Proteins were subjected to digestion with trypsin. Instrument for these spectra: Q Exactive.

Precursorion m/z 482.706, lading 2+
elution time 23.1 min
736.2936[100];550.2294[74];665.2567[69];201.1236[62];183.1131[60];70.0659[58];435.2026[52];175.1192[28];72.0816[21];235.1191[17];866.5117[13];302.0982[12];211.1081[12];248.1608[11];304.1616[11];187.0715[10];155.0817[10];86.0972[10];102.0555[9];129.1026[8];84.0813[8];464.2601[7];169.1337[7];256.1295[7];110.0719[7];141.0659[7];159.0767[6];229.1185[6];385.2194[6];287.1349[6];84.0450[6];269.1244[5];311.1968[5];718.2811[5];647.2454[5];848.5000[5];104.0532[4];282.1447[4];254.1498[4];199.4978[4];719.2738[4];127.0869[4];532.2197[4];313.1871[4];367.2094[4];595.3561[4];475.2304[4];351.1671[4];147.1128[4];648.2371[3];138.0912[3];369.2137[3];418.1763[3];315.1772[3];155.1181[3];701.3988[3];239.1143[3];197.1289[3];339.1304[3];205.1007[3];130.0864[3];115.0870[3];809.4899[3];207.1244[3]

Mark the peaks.
72.08	imm. V
84.05	imm. E-H2O
102.06	a1
104.05	imm. M
159.08	internal-AD-CO
175.12	y1
187.07	internal-AD
201.12	a2
211.11	b2-H2O
229.12	b2
282.14	b3-H2O
287.13	y2-NH3
302.10	internal-ADD
304.16	y2
435.20	y3
532.22	y4-H2O
550.23	y4
647.25	y5-H2O
665.26	y5
718.28	y6-H2O
719.27	y6-NH3
736.29	y6

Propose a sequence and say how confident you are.
1. EVADDMER [99%]

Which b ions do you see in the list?
b2.